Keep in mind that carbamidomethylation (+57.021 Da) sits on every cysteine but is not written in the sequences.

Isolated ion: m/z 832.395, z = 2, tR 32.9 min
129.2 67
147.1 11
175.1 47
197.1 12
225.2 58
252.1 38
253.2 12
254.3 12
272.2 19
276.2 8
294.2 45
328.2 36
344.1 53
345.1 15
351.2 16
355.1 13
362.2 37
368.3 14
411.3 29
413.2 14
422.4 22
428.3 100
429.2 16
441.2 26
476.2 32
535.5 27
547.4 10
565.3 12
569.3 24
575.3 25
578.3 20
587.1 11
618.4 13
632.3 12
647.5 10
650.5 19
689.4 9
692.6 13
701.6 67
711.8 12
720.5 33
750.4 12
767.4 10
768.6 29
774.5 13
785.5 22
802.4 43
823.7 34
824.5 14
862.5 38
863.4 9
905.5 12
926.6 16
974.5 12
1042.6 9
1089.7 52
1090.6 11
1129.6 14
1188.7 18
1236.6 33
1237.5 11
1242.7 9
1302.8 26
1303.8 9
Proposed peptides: {"FDGTALYEHSDPRR": 0.90}
Molecular formula: C72H106N22O24 | Explained intensity: 26% | Source protein: 1,4-alpha-glucan branching enzyme GlgB (glgB, A0R1Y4) | Position in protein: 362-375
Interpreted peaks:
ion	m/z
y1	175.1
y3-NH3	411.3
y3	428.3
y3 M+1	429.2
y9^2+ or b6-H2O	587.1
y12^2+	701.6
b7-H2O or y6-NH3	750.4
y6	767.4
b7	768.6
prec-H2O^2+	823.7
b11	1236.6
b11 M+1	1237.5

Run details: Sample: Mycolicibacterium smegmatis. Conditions of this sample: material: whole cells; medium: Middlebrook 7H9; time: mid-exponential phase (OD600 0.8); genotype: wild type. The proteins underwent trypsin digestion. The instrument was Orbitrap Fusion. Fragment m/z values are accurate only to about 0.5.